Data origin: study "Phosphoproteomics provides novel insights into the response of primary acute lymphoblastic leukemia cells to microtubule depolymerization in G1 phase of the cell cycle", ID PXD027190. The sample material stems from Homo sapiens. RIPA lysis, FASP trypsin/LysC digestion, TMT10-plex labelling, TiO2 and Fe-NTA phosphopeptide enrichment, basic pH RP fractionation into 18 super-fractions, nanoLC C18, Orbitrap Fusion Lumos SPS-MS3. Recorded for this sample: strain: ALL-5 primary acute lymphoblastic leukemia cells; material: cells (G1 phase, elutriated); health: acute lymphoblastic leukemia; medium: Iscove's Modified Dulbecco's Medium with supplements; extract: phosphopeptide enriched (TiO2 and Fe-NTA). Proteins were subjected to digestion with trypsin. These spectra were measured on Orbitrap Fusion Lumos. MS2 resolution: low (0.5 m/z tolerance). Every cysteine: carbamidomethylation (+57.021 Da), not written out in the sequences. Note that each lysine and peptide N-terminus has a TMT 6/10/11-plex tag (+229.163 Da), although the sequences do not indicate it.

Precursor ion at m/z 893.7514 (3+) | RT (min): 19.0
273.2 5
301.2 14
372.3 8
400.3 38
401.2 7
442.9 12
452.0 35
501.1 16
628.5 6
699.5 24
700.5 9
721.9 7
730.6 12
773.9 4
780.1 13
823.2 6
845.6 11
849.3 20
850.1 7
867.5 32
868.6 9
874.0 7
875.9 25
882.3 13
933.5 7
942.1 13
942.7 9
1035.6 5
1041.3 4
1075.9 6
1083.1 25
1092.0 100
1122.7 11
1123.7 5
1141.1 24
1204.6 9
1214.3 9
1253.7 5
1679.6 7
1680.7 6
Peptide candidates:
- AVPMAPAPASPGSSNDSSARS[Phospho]QER, probability 0.35
- AVPMAPAPASPGSSNDSS[Phospho]ARSQER, probability 0.35
- AVPMAPAPASPGSSNDS[Phospho]SARSQER, probability 0.25
Localization is not certain.
From protein: Microtubule-associated protein 1S (MAP1S, Q66K74); Protein positions: 750-773; Measured neutral mass: 2678.232 Da
Peak assignments (top candidate): a1+ at 273.2 | b1+ at 301.2 | a2+ at 372.3 | b2+ at 400.3 | b2+ isotope at 401.2 | y8-H3PO4++ at 452.0 | y8++ or y4-H3PO4+ at 501.1 | b4+ at 628.5 | b5+ at 699.5 | b5+ isotope at 700.5 | y13-H2O++ at 721.9 | y14-H3PO4++ or y13++ at 730.6 | y15++ at 823.2 | b7+ at 867.5 | b7+ isotope at 868.6 | y18-H2O++ at 933.5 | y19-H3PO4++ at 942.1 | y18++ at 942.7 | b9+ at 1035.6 | b20++ at 1041.3 | b21-H3PO4++ at 1075.9 | y21-H2O++ at 1083.1 | y21++ at 1092.0 | b10+ at 1122.7 | b10+ isotope at 1123.7